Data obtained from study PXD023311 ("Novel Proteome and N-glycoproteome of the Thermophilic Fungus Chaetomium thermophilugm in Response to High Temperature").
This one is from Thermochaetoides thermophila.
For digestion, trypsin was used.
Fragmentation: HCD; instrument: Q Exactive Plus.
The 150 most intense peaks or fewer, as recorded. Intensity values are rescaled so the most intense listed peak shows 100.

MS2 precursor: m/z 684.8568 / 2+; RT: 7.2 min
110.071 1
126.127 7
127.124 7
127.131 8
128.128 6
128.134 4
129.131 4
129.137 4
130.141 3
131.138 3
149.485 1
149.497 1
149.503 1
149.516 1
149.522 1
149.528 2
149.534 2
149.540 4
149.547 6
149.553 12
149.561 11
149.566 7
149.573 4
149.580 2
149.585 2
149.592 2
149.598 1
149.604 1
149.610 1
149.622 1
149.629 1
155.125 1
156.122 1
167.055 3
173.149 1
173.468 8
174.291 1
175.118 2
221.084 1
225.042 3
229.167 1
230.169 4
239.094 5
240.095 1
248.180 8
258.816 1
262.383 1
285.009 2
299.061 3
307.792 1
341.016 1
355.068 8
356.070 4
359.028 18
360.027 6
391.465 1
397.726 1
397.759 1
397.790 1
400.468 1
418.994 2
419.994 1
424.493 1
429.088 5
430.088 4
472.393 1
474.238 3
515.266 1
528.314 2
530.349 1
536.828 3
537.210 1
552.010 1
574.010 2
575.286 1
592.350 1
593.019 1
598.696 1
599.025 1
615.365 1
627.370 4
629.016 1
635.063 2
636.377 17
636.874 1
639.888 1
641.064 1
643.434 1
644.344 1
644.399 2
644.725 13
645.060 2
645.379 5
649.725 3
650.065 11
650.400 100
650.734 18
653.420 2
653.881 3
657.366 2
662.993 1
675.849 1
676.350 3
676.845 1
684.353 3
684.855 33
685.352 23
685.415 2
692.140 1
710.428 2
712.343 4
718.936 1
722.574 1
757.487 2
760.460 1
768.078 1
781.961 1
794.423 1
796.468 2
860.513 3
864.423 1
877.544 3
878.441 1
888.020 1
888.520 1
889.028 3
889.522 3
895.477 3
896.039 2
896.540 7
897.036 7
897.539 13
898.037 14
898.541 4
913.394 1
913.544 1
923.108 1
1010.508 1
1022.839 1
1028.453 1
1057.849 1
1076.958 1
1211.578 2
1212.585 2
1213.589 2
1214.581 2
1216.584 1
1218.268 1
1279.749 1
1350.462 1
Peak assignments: imm H at 110.07, reporter ion at 126.13, reporter ion at 127.12, reporter ion at 127.13, reporter ion at 128.13, reporter ion at 128.13, reporter ion at 129.13, reporter ion at 129.14, reporter ion at 130.14, reporter ion at 131.14, y1 at 175.12, tag ion at 230.17, b2 at 474.24, b3 at 575.29, y6 at 657.37, parent-H2O++ at 675.85, a4 at 684.35, parent++ at 684.86, parent++ isotope at 685.35, b4 at 712.34, y7 at 794.42, y8-NH3 at 878.44, y8 at 895.48
Putative peptide: [+229.1629]-EDTHPGIQSR (probable, 90%)
Elemental formula: C54[13C]4H94N17[15N]O20; Calculated monoisotopic mass: 1367.6996 Da; Intensity explained: 21%; Bond coverage: 4 of 9; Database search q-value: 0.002; Species: Chaetomium thermophilum; Residues the ladder does not order: E1-D2, P5-S9